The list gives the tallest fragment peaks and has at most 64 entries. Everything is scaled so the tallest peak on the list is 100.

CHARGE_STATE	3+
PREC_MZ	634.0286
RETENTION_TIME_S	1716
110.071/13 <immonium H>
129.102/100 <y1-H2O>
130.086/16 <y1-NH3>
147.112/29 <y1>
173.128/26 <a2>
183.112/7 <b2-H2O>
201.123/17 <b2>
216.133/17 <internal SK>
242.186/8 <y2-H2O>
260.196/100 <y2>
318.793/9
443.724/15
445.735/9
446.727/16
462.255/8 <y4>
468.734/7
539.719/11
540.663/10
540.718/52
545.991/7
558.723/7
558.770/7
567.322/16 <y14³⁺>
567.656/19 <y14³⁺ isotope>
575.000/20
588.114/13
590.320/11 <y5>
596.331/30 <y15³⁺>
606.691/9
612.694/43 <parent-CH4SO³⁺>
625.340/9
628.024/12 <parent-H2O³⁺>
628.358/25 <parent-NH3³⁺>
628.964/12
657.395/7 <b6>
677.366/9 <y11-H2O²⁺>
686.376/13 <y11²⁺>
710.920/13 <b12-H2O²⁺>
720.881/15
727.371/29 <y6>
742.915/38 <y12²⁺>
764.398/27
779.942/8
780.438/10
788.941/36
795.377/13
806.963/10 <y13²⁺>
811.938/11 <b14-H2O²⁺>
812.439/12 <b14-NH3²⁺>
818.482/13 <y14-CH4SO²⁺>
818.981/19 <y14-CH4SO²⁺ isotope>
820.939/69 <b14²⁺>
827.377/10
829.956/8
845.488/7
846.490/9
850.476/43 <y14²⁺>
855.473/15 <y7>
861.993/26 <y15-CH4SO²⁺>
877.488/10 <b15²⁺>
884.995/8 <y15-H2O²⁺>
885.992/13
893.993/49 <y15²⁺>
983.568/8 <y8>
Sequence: ISSKLQLM(+15.99)KKHQSDLK
Certainty: 99%
PTMs: oxidation on M8
Calculated monoisotopic mass: 1899.0612 Da
Error: +1.5 ppm
Explained intensity: 71%
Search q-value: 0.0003
Protein: Hematopoietic progenitor cell antigen CD34 (CD34, P28906)
Precursor neutral mass: 1899.064 Da

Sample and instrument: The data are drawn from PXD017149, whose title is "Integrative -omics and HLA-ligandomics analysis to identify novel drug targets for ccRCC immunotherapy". Sample organism: Homo sapiens. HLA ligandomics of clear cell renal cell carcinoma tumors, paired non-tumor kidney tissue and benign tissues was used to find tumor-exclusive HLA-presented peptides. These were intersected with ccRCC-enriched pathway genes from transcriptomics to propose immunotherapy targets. Recorded for this sample: material: tumor tissue; clinical group: clear cell renal cell carcinoma; extract: HLA class II peptides (Tü39 and L243 immunoprecipitation). No protease was added before measurement. Acquisition: HCD on LTQ Orbitrap.